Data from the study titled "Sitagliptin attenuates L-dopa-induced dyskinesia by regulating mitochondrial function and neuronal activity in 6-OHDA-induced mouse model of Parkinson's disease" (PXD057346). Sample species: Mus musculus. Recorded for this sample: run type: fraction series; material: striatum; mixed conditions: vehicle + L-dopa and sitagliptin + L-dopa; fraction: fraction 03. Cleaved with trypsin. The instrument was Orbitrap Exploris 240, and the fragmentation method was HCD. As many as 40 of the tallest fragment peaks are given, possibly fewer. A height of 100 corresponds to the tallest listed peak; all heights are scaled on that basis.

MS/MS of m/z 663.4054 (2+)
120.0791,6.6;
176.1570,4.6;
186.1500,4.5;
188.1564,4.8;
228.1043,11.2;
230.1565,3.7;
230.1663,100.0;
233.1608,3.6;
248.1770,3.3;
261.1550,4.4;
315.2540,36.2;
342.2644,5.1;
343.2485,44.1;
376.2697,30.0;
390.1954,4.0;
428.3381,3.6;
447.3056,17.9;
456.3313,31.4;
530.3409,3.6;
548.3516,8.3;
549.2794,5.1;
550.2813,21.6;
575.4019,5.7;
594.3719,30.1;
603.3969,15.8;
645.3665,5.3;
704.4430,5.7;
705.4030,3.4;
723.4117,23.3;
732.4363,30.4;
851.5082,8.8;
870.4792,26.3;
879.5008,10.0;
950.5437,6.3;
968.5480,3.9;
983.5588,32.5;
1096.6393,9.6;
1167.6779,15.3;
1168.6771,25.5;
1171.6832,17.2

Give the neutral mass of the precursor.
From (m/z − 1.00728) × 2 we get 1324.796 Da.

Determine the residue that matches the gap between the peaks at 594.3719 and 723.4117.
Spacing 129.0398 -> glutamate (E), residue mass 129.0426.

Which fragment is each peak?
376.27,y1 +K[+229.1629]
447.31,y2 +A
594.37,y3 +F
723.41,y4 +E
870.48,y5 +F
983.56,y6 +L
343.25,b1 +[+229.1629]-I
456.33,b2 +L
603.40,b3 +F
732.44,b4 +E
879.50,b5 +F
950.54,b6 +A
705.40,y4-H2O
315.25,a1
428.34,a2
575.40,a3
704.44,a4
851.51,a5
233.16,internal-LF-CO
261.16,internal-LF
390.20,internal-LFE
120.08,F immonium
230.17,whole tag

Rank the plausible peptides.
[+229.1629]-ILFEFAK[+229.1629]
Estimated confidence: 0.99

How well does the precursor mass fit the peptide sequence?
m/z (calc) = 663.4153; error = -14.9 ppm.

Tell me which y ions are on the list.
y1, y2, y3, y4, y5 and y6.

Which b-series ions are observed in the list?
b1, b2, b3, b4, b5 and b6.